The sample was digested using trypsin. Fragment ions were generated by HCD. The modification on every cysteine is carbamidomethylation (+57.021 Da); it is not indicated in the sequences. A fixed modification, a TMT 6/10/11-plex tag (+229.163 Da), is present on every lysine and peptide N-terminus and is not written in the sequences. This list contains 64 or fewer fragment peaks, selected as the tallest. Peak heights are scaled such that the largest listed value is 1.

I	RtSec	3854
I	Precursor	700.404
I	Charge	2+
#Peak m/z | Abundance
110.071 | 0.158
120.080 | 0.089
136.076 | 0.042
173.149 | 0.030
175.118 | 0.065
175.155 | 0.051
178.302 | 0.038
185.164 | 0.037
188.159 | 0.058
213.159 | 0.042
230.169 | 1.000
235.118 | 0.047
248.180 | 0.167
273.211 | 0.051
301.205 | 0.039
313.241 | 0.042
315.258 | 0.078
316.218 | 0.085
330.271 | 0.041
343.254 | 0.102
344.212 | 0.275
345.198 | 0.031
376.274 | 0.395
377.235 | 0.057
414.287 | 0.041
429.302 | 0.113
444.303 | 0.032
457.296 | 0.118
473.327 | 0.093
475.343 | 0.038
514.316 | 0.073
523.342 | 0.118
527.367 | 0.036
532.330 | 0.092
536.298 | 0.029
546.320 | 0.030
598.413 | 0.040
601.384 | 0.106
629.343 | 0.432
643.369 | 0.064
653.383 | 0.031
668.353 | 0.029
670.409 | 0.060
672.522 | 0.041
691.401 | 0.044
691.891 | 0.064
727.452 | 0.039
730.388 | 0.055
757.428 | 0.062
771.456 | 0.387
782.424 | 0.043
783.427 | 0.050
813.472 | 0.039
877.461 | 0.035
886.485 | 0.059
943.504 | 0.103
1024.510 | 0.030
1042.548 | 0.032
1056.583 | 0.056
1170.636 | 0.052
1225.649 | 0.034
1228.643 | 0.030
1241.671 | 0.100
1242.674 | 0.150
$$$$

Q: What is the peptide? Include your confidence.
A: NIGN[Deamidated]TFFK [99%]

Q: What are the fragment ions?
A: 376.274 y(1) +K | 523.342 y(2) +F | 670.409 y(3) +F | 771.456 y(4) +T | 886.485 y(5) +N[Deamidated] | 943.504 y(6) +G | 1056.583 y(7) +I | 344.212 b(1) +N | 457.296 b(2) +I | 514.316 b(3) +G | 629.343 b(4) +N[Deamidated] | 730.388 b(5) +T | 877.461 b(6) +F | 653.383 y(3)-NH3 | 316.218 a(1) | 429.302 a(2) | 691.401 precursor-H2O++ | 691.891 precursor-NH3++ | 120.080 imm F | 230.169 whole tag

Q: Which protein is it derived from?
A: Peptidyl-prolyl cis-trans isomerase D (PPID, Q08752, Homo sapiens), residues 228 to 235 (shared; other genes: 1).

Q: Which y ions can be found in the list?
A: y1, y2, y3, y4, y5, y6 and y7.

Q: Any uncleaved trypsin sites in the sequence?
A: No.

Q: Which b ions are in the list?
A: b1, b2, b3, b4, b5 and b6.